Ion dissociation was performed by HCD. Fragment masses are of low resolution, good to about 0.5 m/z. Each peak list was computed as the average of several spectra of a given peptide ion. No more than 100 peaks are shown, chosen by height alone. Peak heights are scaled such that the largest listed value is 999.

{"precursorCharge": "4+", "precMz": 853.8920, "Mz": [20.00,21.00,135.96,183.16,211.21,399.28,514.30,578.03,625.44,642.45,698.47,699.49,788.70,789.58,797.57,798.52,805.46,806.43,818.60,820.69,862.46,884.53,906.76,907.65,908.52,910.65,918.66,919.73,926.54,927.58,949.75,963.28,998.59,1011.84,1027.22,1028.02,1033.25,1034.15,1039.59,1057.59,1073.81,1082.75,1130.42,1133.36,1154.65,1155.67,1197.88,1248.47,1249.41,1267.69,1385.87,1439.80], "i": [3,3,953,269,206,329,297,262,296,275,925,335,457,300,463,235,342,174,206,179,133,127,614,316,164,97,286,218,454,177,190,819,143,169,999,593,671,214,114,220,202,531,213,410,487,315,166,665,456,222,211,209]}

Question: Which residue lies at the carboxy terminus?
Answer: K, lysine.

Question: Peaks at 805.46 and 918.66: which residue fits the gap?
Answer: The two peaks differ by 113.20; this matches leucine or isoleucine (L/I), residue mass 113.08.

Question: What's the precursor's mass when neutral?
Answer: Applying (m/z − 1.00728) × 4 yields 3411.539 Da.

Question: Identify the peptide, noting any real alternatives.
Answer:
* YGNPPIYITENGMGDVDHGDLPMEVALDDHK [firm, 99%]

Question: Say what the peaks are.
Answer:
y3	399.28
y4	514.30
y6	698.47
y7	797.57
y8	926.54
y9	1057.59
y10	1154.65
y10^2	578.03
y11	1267.69
y13	1439.80
y21^2	1133.36
y22^2	1197.88
y23^2	1248.47
y28^3	1027.22
b6	642.45
b7	805.46
b8	918.66
b20^2	1073.81
b21^2	1130.42
y9-18	1039.59
b6-17 or y11-18^2	625.44
y6+i	699.49
y7+i	798.52
b7+i	806.43
y8+i	927.58
y10+i	1155.67

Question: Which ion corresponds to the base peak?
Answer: The signal at m/z 1027.22 is annotated y28^3: the last 28 residues (PPIYITENGMGDVDHGDLPMEVALDDHK), charge 3+.